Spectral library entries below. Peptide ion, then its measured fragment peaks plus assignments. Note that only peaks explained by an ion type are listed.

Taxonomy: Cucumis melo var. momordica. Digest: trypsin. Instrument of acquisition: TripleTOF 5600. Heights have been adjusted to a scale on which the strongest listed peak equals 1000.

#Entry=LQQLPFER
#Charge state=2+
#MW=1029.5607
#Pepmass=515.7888
120.08; 28 (imm. F),
175.12; 22 (y1),
214.16; 28 (a2),
225.12; 63 (b2-17),
242.15; 230 (b2),
257.13; 16 (internal-QQ),
274.65; 19 (y4(2+)),
353.18; 39 (b3-17),
370.21; 147 (b3),
450.24; 95 (y7-18(2+)),
466.26; 11 (b4-17),
483.30; 35 (b4),
531.26; 23 (y4-17),
548.28; 579 (y4),
661.37; 228 (y5),
772.40; 48 (y6-17),
789.43; 1000 (y6),
900.45; 119 (y7-17),
917.49; 46 (y7),
1030.57; 20 (p)
P(correct): 99%

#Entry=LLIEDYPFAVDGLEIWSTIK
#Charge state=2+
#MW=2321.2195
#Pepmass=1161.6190
136.08; 85 (imm. Y),
199.18; 445 (a2),
217.13; 70 (internal-PF-28),
227.18; 859 (b2),
243.13; 187 (internal-IE),
245.13; 61 (internal-PF),
316.17; 135 (internal-PFA),
340.26; 251 (b3),
356.22; 145 (internal-LIE),
358.16; 576 (internal-IED),
361.25; 69 (y3),
408.14; 146 (internal-EDY),
415.23; 92 (internal-PFAV),
448.28; 226 (y4),
469.30; 143 (b4),
471.24; 248 (internal-LIED),
521.23; 554 (internal-IEDY),
530.26; 139 (internal-PFAVD),
566.32; 205 (b5-18),
584.33; 505 (b5),
729.38; 71 (b6-18),
876.48; 217 (y7),
1046.59; 759 (y9),
1062.55; 117 (b9),
1260.68; 1000 (y11),
1331.72; 617 (y12),
1478.79; 380 (y13),
1575.84; 187 (y14),
1738.91; 184 (y15)
P(correct): 99%

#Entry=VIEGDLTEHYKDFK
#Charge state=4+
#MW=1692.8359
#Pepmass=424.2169
110.07; 221 (imm. H),
120.08; 339 (imm. F),
136.08; 101 (imm. Y),
147.11; 265 (y1),
185.16; 1000 (a2),
213.16; 515 (b2),
276.17; 94 (y2-18),
284.09; 85 (internal-EGD-18),
294.18; 633 (y2),
302.10; 280 (internal-EGD),
342.20; 94 (b3),
409.21; 146 (y3),
415.18; 130 (internal-IEGD),
474.74; 141 (y7-18(2+)),
483.74; 92 (y7(2+)),
514.25; 137 (b5),
537.30; 107 (y4),
700.36; 205 (y5),
837.43; 226 (y6),
1067.51; 710 (y8),
1180.60; 201 (y9),
1334.65; 106 (y11-18),
1352.65; 117 (y11),
1463.68; 101 (y12-18)
P(correct): 99%

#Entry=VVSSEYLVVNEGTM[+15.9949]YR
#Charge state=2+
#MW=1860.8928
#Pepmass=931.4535
171.15; 114 (a2),
175.12; 38 (y1),
199.14; 63 (b2),
277.15; 25 (internal-YL),
286.18; 63 (b3),
304.11; 25 (internal-SSE),
338.18; 37 (y2),
355.19; 51 (b4-18),
380.14; 76 (internal-SEY),
467.18; 44 (internal-SSEY),
502.25; 63 (b5),
643.29; 285 (y5),
647.31; 88 (b6-18),
665.32; 127 (b6),
760.39; 74 (b7-18),
772.33; 101 (y6),
778.39; 216 (b7),
877.47; 151 (b8),
886.37; 528 (y7),
921.44; 95 (y8-64),
922.46; 17 (p-18(2+)),
968.42; 76 (y8-17),
985.44; 1000 (y8),
1020.51; 215 (y9-64),
1084.51; 554 (y9),
1133.60; 108 (y10-64),
1180.59; 37 (y10-17),
1197.60; 376 (y10),
1219.63; 28 (b11),
1343.61; 25 (y11-17),
1360.65; 227 (y11),
1489.70; 63 (y12)
P(correct): 99%

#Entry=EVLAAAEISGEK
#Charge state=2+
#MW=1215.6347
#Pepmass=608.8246
102.05; 52 (a1),
129.10; 78 (y1-18),
185.16; 96 (internal-VL-28),
201.12; 435 (a2),
211.11; 95 (b2-18),
213.16; 96 (internal-VL),
229.12; 274 (b2),
324.19; 130 (b3-18),
333.18; 120 (y3),
342.20; 164 (b3),
395.23; 87 (b4-18),
413.24; 95 (b4),
420.21; 117 (y4),
466.27; 61 (b5-18),
533.29; 119 (y5),
662.34; 95 (y6),
733.37; 769 (y7),
804.41; 958 (y8),
857.43; 63 (y9-18),
875.45; 1000 (y9),
988.53; 356 (y10)
P(correct): 99%

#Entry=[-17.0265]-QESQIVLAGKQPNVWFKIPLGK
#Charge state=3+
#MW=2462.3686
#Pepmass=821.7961
129.10; 177 (y1-18),
186.12; 88 (y2-18),
198.09; 89 (internal-SQ-18),
204.14; 81 (y2),
213.16; 53 (internal-IV),
216.10; 152 (internal-SQ),
241.09; 62 (b2),
257.16; 73 (internal-KQ),
327.13; 81 (internal-ESQ-18),
328.12; 80 (b3),
345.14; 150 (internal-ESQ),
385.22; 100 (internal-AGKQ),
414.27; 930 (y4),
428.18; 96 (a4),
438.16; 233 (b4-18),
456.17; 1000 (b4),
527.35; 133 (y5),
541.26; 328 (a5),
552.24; 51 (b5-17),
569.26; 962 (b5),
655.45; 88 (y6),
668.32; 573 (b6),
772.41; 52 (internal-PNVWFK),
781.41; 161 (b7),
802.51; 297 (y7),
852.45; 73 (b8),
988.60; 403 (y8),
1165.62; 173 (b11),
1281.75; 47 (y11-17),
1298.76; 105 (y11),
1376.70; 55 (b13),
1409.79; 78 (y12-17),
1426.83; 128 (y12),
1475.79; 81 (b14),
1611.94; 250 (y14),
1682.97; 522 (y15),
1796.06; 521 (y16),
1895.13; 641 (y17),
2008.21; 152 (y18),
2463.37; 193 (p)
P(correct): 99%